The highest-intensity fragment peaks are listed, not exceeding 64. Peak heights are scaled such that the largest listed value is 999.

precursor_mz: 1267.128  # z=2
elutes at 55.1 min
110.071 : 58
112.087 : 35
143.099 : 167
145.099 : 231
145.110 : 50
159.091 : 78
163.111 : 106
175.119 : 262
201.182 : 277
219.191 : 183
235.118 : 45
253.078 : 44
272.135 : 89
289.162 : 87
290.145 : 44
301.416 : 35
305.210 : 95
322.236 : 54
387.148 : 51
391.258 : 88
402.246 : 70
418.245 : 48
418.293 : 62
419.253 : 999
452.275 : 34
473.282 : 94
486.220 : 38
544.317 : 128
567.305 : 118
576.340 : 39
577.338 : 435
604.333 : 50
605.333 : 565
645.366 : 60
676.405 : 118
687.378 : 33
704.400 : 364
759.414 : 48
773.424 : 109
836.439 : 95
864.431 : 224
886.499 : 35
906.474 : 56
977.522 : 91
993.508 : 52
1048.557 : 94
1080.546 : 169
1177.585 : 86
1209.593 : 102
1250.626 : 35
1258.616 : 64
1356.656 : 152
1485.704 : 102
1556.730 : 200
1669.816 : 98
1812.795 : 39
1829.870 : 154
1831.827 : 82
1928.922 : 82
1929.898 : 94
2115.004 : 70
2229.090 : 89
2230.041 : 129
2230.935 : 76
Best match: (itraq8)-NWVC(cam)IAEFESSFNTAAINR (99%)
Share of listed intensity explained: 70% | Protein: lysozyme (Q95V66) | Measured neutral mass: 2532.241 Da | Residues whose order the peaks leave open: none
Explained peaks:
m/z 112.09: imm(R-NH3)
m/z 159.09: imm(W)
m/z 175.12: y1
m/z 272.14: y2-NH3
m/z 289.16: y2
m/z 305.21: tag ion
m/z 391.26: a1
m/z 402.25: y3
m/z 419.25: b1
m/z 473.28: y4
m/z 544.32: y5
m/z 577.34: a2
m/z 605.33: b2
m/z 645.37: y6
m/z 676.41: a3
m/z 687.38: b3-NH3
m/z 704.40: b3
m/z 759.41: y7
m/z 836.44: a4
m/z 864.43: b4
m/z 906.47: y8
m/z 977.52: b5
m/z 993.51: y9
m/z 1048.56: b6
m/z 1080.55: y10
m/z 1177.59: b7
m/z 1209.59: y11
m/z 1258.62: precursor-NH3²⁺
m/z 1356.66: y12
m/z 1485.70: y13
m/z 1556.73: y14
m/z 1669.82: y15
m/z 1812.80: y16-NH3
m/z 1829.87: y16
m/z 1928.92: y17
m/z 2115.00: y18

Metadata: The sample was taken from Penaeus vannamei. Conditions of this sample: material: hepatopancreas; treatment: white spot syndrome virus infection; time: 12 h post infection. Enzymatic digestion was performed using trypsin. MS used: Q Exactive HF.